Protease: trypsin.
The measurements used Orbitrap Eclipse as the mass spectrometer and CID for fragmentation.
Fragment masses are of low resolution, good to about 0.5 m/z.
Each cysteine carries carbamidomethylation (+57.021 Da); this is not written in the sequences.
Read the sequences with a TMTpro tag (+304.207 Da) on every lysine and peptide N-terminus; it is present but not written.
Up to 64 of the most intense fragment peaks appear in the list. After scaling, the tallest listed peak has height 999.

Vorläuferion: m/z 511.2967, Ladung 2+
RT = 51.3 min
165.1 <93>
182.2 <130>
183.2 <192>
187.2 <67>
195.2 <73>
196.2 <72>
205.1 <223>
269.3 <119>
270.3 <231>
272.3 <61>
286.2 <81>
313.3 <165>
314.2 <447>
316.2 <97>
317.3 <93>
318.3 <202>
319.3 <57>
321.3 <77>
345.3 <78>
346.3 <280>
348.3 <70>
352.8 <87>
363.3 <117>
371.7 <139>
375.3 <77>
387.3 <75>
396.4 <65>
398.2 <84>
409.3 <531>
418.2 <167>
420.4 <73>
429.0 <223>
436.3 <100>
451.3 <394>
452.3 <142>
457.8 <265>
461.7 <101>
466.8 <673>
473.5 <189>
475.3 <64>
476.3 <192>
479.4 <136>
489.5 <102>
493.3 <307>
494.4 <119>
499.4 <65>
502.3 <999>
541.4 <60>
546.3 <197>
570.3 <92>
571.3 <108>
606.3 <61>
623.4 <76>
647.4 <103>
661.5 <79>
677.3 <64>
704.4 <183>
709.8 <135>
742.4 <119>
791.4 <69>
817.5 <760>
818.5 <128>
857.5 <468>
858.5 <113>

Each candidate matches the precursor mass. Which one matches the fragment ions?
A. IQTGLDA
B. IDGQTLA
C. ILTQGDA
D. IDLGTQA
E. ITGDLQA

Candidate A: IQTGLDA.

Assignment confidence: probable
Annotation: y(2)-H2O = 187.2 | y(2) = 205.1 | y(4) = 375.3 | b(1) = 418.2 | y(5) = 476.3 | precursor-H2O^2 = 502.3 | b(2) = 546.3 | b(3) = 647.4 | b(4) = 704.4 | b(5) = 817.5 | b(5) iso1 = 818.5